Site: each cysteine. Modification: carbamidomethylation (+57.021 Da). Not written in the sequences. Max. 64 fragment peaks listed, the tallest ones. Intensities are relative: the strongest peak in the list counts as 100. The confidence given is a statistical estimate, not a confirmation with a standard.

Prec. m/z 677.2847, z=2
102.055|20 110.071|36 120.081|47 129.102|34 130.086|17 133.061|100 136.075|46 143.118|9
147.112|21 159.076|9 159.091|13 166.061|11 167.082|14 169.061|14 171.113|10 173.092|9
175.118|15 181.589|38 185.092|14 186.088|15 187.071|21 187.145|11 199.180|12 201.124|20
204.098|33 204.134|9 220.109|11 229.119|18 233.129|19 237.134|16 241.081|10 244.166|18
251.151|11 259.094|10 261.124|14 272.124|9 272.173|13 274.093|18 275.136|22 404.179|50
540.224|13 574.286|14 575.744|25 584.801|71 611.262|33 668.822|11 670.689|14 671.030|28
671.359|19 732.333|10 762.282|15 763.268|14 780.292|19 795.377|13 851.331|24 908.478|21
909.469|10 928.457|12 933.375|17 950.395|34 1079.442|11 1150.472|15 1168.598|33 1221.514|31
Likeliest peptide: EMEENFAVEAAN, 0.95
Precursor mass error: -0.4 ppm; Matched intensity: 38%; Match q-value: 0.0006; Protein: Vimentin (VIM, P08670); Protein positions: 346-357; Precursor neutral mass: 1352.555 Da; Residues whose order the peaks leave open: E1-F6
Fragment ions:
- 102.055: a1+
- 120.081: imm F
- 133.061: y1+
- 186.088: y2-H2O+
- 187.071: y2-NH3+
- 204.098: y2+
- 272.124: internal EAA
- 275.136: y3+
- 404.179: y4+
- 574.286: y6+
- 762.282: b6-H2O+
- 763.268: b6-NH3+
- 780.292: b6+
- 851.331: b7+
- 933.375: b8-NH3+
- 950.395: b8+
- 1079.442: b9+
- 1150.472: b10+
- 1221.514: b11+

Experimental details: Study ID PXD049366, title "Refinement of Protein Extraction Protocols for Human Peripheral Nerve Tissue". This one is from Homo sapiens. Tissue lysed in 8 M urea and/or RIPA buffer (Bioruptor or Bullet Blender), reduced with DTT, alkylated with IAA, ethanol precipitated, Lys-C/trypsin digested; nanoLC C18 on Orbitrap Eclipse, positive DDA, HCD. Experimental condition: material: sural nerve tissue, fresh frozen; extract: RIPA buffer then 8 M urea, Bullet Blender; dose: 4700 µg tissue. Peptides were produced with trypsin as the protease. The mass spectrometer used was Orbitrap Eclipse, with HCD as the fragmentation method.